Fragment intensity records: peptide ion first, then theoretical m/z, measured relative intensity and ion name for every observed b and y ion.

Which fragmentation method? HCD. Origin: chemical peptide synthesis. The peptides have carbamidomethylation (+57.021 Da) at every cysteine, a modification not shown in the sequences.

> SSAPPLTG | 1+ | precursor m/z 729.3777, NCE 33
177.087 1 y2
246.108 2 b3
343.161 2 b4
387.224 16 y4
440.214 1 b5
484.277 100 y5
553.298 2 b6
555.314 2 y6
654.346 2 b7

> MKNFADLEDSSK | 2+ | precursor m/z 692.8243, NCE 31
147.113 15 y1
234.145 10 y2
260.143 42 b2
321.177 26 y3
374.186 30 b3
397.182 1 y7^2+
436.204 22 y4
521.254 10 b4
565.246 15 y5
592.291 5 b5
627.304 42 y11^2+
678.330 31 y6
707.318 4 b6
793.357 32 y7
864.395 53 y8
949.445 2 b8
1011.463 47 y9
1064.472 4 b9
1125.506 100 y10
1151.504 1 b10
1253.601 5 y11

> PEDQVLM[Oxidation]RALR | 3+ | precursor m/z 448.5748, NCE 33
175.119 47 y1
227.103 33 b2
258.174 3 y4^2+
288.203 6 y2
342.130 17 b3
359.240 11 y3
388.234 8 y6^2+
437.768 11 y7^2+
470.188 11 b4
501.797 47 y8^2+
559.311 81 y9^2+
569.257 8 b5
623.832 100 y10^2+

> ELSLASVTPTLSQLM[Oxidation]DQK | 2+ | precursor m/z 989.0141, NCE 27
243.134 6 b2
330.166 11 b3
390.198 5 y3
443.250 5 b4
514.287 11 b5
537.234 10 y4
601.319 4 b6
639.324 4 y11^2+
650.318 6 y5
700.388 6 b7
778.376 6 y6
801.435 8 b8
865.408 15 y7
978.492 4 y8
1079.540 4 y9
1112.620 21 b11
1176.593 100 y10
1277.641 77 y11
1376.709 19 y12
1463.741 29 y13
1534.778 18 y14

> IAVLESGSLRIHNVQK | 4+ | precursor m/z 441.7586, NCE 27
147.113 4 y1
185.128 27 b2
275.171 3 y2
284.197 8 b3
374.240 1 y3
384.560 2 y10^3+
397.281 1 b4
413.570 4 y11^3+
488.283 6 y4
494.279 12 y13^3+
527.302 6 y14^3+
547.825 3 y9^2+
550.981 2 y15^3+
576.336 14 y10^2+
619.852 72 y11^2+
625.342 2 y5
684.373 100 y12^2+
740.915 83 y13^2+
790.449 2 y14^2+

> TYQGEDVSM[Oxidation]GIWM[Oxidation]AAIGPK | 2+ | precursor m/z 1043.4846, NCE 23
301.187 100 y3
694.268 20 b6
793.336 40 b7
889.460 60 y8
911.429 80 y17^2+
1059.566 40 y10
1197.509 40 b11
1293.633 100 y12

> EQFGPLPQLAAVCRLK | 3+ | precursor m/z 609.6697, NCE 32
147.113 4 y1
258.108 14 b2
260.197 2 y2
405.177 1 b3
409.239 2 y7^2+
416.298 2 y3
465.781 1 y8^2+
529.811 2 y9^2+
576.329 6 y4
578.337 100 y10^2+
634.879 6 y11^2+
672.335 2 b6
675.397 7 y5
683.405 22 y12^2+
711.916 35 y13^2+
746.434 12 y6
785.450 24 y14^2+
817.471 16 y7
840.948 1 b15^2+
897.446 1 b8
930.555 11 y8
1058.614 3 y9
1155.667 22 y10
1268.751 1 y11

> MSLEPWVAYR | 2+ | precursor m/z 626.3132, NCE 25
175.119 2 y1
219.080 14 b2
332.164 13 b3
338.182 3 y2
396.214 29 y6^2+
409.219 8 y3
460.735 2 y7^2+
461.206 22 b4
508.288 4 y4
694.367 4 y5
791.420 100 y6
920.462 16 y7
1033.547 9 y8
1120.579 8 y9